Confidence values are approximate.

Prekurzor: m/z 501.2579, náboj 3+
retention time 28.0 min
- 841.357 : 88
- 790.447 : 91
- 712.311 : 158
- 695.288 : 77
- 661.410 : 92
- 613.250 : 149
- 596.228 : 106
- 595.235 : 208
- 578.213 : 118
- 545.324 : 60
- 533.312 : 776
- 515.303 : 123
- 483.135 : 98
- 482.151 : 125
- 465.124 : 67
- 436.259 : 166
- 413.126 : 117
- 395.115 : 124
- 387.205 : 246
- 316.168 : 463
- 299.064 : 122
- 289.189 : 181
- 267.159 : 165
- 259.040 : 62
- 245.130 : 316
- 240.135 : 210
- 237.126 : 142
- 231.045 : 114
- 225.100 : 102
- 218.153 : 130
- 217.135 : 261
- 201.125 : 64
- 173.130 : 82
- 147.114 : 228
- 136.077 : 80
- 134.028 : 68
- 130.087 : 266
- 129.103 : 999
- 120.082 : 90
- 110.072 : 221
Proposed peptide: C(cam)N(deam)HSLVEKPFAAK
Assignment confidence: 99%
Alternatives: none
Modified residues: carbamidomethylation on C1 and deamidation on N2 | Molecular formula: C66H104N18O20S | Protein match: Four and a half LIM domains protein 5 (FHL5, Q5TD97) | Location: 72-84 | Neutral mass: 1500.752 Da
Explained peaks: H immonium 110.072 | F immonium 120.082 | y1-H2O+ 129.103 | y1-NH3+ 130.087 | y1+ 147.114 | y2-NH3+ 201.125 | internal-PF-CO 217.135 | y2+ 218.153 | internal-HS 225.100 | internal-PF 245.130 | b2-NH3+ 259.040 | y5++ 267.159 | y3+ 289.189 | internal-PFA 316.168 | internal-PFAA 387.205 | b3-H2O+ 395.115 | b3+ 413.126 | y4+ 436.259 | b4-H2O+ 482.151 | b4-NH3+ 483.135 | y5+ 533.312 | y10++ 545.324 | b5-H2O+ 595.235 | b5+ 613.250 | y6+ 661.410 | b6-NH3+ 695.288 | b6+ 712.311 | y7+ 790.447 | b7+ 841.357

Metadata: The sample derives from Homo sapiens. The peptides result from digestion with trypsin. The data were collected using HCD fragmentation.